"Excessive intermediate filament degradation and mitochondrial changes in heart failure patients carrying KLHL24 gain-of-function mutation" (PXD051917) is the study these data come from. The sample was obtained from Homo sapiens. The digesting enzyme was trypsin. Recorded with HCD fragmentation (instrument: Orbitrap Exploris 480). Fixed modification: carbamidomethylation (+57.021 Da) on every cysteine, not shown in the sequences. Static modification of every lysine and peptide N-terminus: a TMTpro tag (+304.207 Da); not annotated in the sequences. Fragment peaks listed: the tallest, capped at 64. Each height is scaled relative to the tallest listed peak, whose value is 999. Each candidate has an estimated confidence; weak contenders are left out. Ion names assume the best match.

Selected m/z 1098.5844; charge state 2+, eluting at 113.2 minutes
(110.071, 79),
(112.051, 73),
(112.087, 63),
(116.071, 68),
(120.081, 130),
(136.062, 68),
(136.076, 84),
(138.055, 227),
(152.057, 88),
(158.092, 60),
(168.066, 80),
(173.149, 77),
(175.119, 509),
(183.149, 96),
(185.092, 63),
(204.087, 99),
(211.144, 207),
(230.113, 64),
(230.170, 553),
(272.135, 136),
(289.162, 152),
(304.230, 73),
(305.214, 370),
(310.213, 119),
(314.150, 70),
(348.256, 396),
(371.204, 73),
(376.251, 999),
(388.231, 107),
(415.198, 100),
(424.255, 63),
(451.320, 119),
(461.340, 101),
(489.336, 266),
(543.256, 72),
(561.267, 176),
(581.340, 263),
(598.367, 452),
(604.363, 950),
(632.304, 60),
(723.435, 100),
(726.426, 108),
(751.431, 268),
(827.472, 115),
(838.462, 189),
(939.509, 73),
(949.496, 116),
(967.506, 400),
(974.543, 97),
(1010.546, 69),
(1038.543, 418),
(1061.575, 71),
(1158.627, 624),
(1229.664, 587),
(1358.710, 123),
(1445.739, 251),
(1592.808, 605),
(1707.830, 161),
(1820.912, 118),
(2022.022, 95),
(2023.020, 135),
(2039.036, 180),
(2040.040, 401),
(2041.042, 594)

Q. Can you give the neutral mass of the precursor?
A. 2195.154 Da, which is the difference m/z − 1.00728 multiplied by 2.

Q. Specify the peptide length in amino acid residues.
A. It contains 17 residues.

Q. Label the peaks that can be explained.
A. imm R-NH3 112.087 | imm F 120.081 | y1-NH3 158.092 | y1 175.119 | internal PL-CO 183.149 | internal PS 185.092 | internal PL 211.144 | internal TQ 230.113 | y2-NH3 272.135 | y2 289.162 | cleaved tag 305.214 | internal PLV 310.213 | a1 348.256 | y3-NH3 371.204 | b1 376.251 | y3 388.231 | internal PLVN 424.255 | a2 461.340 | b2 489.336 | internal PSFTQ 561.267 | y5-NH3 581.340 | y5 598.367 | b3 604.363 | a4 723.435 | y6 726.426 | b4 751.431 | y7 827.472 | b5 838.462 | a6 939.509 | b6-H2O 949.496 | b6 967.506 | y8 974.543 | a7 1010.546 | b7 1038.543 | y9 1061.575 | y10 1158.627 | y11 1229.664 | y12 1358.710 | y13 1445.739 | y14 1592.808 | y15 1707.830 | y16 1820.912

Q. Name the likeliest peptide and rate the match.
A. ALDFSEAPSFTQPLVNR, probability 0.99

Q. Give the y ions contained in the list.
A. y1, y2, y3, y5, y6, y7, y8, y9, y10, y11, y12, y13, y14, y15 and y16.

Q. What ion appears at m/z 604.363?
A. For m/z 604.363, the assignment is b3: the first 3 residues (ALD), charge 1+.

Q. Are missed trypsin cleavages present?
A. None present.